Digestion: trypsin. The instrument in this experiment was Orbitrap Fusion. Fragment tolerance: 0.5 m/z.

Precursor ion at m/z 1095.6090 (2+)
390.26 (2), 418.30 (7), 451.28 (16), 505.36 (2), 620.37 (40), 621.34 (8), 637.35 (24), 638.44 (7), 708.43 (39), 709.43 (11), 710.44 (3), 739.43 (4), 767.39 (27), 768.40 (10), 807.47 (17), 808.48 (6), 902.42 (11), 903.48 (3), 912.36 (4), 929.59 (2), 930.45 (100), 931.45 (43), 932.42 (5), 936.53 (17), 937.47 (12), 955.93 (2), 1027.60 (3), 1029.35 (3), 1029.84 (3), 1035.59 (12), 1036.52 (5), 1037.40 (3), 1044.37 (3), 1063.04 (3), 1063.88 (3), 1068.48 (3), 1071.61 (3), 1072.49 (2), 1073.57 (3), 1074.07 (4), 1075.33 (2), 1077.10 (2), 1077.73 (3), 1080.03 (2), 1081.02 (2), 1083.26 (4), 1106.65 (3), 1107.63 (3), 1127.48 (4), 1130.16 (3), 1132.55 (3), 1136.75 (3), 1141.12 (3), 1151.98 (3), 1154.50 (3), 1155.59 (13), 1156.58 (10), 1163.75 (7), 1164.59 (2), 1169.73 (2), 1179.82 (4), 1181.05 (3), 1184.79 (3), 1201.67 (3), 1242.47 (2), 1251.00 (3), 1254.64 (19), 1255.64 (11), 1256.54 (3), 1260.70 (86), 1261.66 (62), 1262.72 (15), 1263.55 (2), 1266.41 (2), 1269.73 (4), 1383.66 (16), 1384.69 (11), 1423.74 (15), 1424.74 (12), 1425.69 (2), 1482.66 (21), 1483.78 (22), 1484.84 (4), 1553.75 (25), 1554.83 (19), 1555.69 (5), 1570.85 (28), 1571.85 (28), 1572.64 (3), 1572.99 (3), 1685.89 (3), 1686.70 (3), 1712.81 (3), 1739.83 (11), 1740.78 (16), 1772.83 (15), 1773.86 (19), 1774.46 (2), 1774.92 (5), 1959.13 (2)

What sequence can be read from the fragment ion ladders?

Precursor neutral mass is 2189.203 Da (m/z 1095.6090, charge state 2+).

Beginning at water plus a proton (19.018), read the y ions from the C-terminus:
y1 451.28: +432.26 = K(+304.21)
y2 637.35: +186.07 = W
y3 708.43: +71.08 = A
y4 807.47: +99.04 = V
y5 936.53: +129.06 = E
y6 1035.59: +99.06 = V
y7 1106.65: +71.06 = A
y8 1163.75: +57.10 = G
y9 1260.70: +96.95 = P
y10 1423.74: +163.04 = Y
y11 1570.85: +147.11 = F
y12 1685.89: +115.04 = D
y13 1772.83: +86.94 = S
Intact peptide (MH+) less the final y ion: 417.38 = L/I with the terminal +304.21

Here is the b series, read from the N-terminus and starting from a proton (1.007):
b1 418.30: +417.29 = L/I with the terminal +304.21
b2 505.36: +87.06 = S
b3 620.37: +115.01 = D
b4 767.39: +147.02 = F
b5 930.45: +163.06 = Y
b6 1027.60: +97.15 = P
b(n) 1155.59: +127.99 = a gap that fits Q, or A + G (order open)
b(n) 1254.64: +99.05 = V
b(n) 1383.66: +129.02 = E
b(n) 1482.66: +99.00 = V
b(n) 1553.75: +71.09 = A
b(n) 1739.83: +186.08 = W
Mass difference, last b ion to MH+ minus H2O: 432.37 = K(+304.21)

The matched sequence, [+304.2071]-ISDFYPGAVEVAWK[+304.2071], has a theoretical mass of 2189.202 Da. Note that the steps do not separate L from I.

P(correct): 99%
Peaks accounted for:
390.26 → a1+
418.30 → b1+
451.28 → y1+
505.36 → b2+
620.37 → b3+
621.34 → b3+ M+1
637.35 → y2+
638.44 → y2+ M+1
708.43 → y3+
709.43 → y3+ M+1
739.43 → a4+
767.39 → b4+
768.40 → b4+ M+1
807.47 → y4+
808.48 → y4+ M+1
902.42 → a5+
912.36 → b5-H2O+
930.45 → b5+
931.45 → b5+ M+1
936.53 → y5+
937.47 → y5+ M+1
1027.60 → b6+
1035.59 → y6+
1036.52 → y6+ M+1
1106.65 → y7+
1107.63 → y7+ M+1
1155.59 → b8+
1156.58 → b8+ M+1
1163.75 → y8+
1164.59 → y8+ M+1
1254.64 → b9+
1255.64 → b9+ M+1
1260.70 → y9+
1261.66 → y9+ M+1
1383.66 → b10+
1384.69 → b10+ M+1
1423.74 → y10+
1424.74 → y10+ M+1
1482.66 → b11+
1483.78 → b11+ M+1
1553.75 → b12+
1554.83 → b12+ M+1
1570.85 → y11+
1571.85 → y11+ M+1
1685.89 → y12+
1686.70 → y12+ M+1
1739.83 → b13+
1772.83 → y13+
1773.86 → y13+ M+1